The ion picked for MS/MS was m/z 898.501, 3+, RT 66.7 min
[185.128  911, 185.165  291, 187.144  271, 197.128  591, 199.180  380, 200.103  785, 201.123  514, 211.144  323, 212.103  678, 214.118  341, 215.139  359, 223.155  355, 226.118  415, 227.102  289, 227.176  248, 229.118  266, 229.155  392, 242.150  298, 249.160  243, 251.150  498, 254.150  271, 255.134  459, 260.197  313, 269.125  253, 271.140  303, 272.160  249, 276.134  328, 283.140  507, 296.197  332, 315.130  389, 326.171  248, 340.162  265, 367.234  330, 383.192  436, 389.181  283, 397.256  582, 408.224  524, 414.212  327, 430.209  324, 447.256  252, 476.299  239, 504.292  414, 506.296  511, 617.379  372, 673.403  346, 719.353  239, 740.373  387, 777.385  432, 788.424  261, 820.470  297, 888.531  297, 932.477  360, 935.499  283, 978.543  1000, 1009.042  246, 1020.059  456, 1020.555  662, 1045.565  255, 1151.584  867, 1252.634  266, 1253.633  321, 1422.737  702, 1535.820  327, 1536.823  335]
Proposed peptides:
1. AIAQASIPVVAHLGLTPQSVNAFGGFK | 90%
PTMs: none; Chemical formula: C124H197N33O34; Monoisotopic mass: 2692.4701 Da; Bonds covered: 8 of 26; Source protein: 3-methyl-2-oxobutanoate hydroxymethyltransferase (panB, C7GCJ1); Protein positions: 128-154; Stretches of unproven order: A1-I2, A3-I7, P8-H12, G14-L15, P17-V20, N21-F23, G24-K27
What each peak is:
[185.128  911 <b2+>, 185.165  291 <unknown>, 187.144  271 <unknown>, 197.128  591 <unknown>, 199.180  380 <unknown>, 200.103  785 <unknown>, 201.123  514 <unknown>, 211.144  323 <unknown>, 212.103  678 <unknown>, 214.118  341 <unknown>, 215.139  359 <unknown>, 223.155  355 <unknown>, 226.118  415 <unknown>, 227.102  289 <unknown>, 227.176  248 <unknown>, 229.118  266 <unknown>, 229.155  392 <unknown>, 242.150  298 <unknown>, 249.160  243 <unknown>, 251.150  498 <unknown>, 254.150  271 <unknown>, 255.134  459 <unknown>, 260.197  313 <unknown>, 269.125  253 <unknown>, 271.140  303 <unknown>, 272.160  249 <unknown>, 276.134  328 <unknown>, 283.140  507 <unknown>, 296.197  332 <unknown>, 315.130  389 <unknown>, 326.171  248 <unknown>, 340.162  265 <unknown>, 367.234  330 <unknown>, 383.192  436 <unknown>, 389.181  283 <unknown>, 397.256  582 <unknown>, 408.224  524 <y4+>, 414.212  327 <unknown>, 430.209  324 <unknown>, 447.256  252 <unknown>, 476.299  239 <unknown>, 504.292  414 <unknown>, 506.296  511 <unknown>, 617.379  372 <unknown>, 673.403  346 <unknown>, 719.353  239 <unknown>, 740.373  387 <y7+>, 777.385  432 <unknown>, 788.424  261 <unknown>, 820.470  297 <unknown>, 888.531  297 <unknown>, 932.477  360 <unknown>, 935.499  283 <unknown>, 978.543  1000 <unknown>, 1009.042  246 <unknown>, 1020.059  456 <y20++>, 1020.555  662 <y20++ 13C>, 1045.565  255 <unknown>, 1151.584  867 <y11+>, 1252.634  266 <y12+>, 1253.633  321 <y12+ 13C>, 1422.737  702 <y14+>, 1535.820  327 <y15+>, 1536.823  335 <y15+ 13C>]

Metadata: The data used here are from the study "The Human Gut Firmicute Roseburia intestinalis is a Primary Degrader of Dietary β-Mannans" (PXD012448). The sample comes from Roseburia intestinalis L1-82. Recorded for this sample: strain: L1-82; genome: PRJNA30005; medium: YCFA with 0.5% acetylated galactoglucomannan; time: mid-exponential phase. Digestion was done with trypsin. Recorded with HCD fragmentation (instrument: Q Exactive).